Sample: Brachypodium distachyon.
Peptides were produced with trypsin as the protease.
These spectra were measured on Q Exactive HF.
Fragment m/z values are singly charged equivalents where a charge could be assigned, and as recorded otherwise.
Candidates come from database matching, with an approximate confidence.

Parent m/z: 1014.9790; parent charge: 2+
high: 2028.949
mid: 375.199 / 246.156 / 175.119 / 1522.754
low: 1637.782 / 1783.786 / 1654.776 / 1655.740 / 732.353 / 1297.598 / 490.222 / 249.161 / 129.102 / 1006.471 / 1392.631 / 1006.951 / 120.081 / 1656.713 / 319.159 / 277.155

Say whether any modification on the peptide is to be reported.
Affirmative: deamidation on N11.

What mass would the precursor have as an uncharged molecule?
2027.943 Da, the result of (m/z minus 1.00728) times 2.

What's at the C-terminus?
Arginine, written R.

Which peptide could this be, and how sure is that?
- LYDDLTTGFRN(deam)LEDEAR - 0.95

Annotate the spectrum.
120.081 -> F immonium | 175.119 -> y1 | 246.156 -> y2 | 249.161 -> a2 | 277.155 -> b2 | 375.199 -> y3 | 490.222 -> y4 | 732.353 -> y6 | 1006.471 -> precursor-NH3^2 | 1297.598 -> b11 | 1392.631 -> y12-NH3 | 1522.754 -> y13 | 1637.782 -> y14 | 1654.776 -> b14 | 1783.786 -> b15 | 2028.949 -> precursor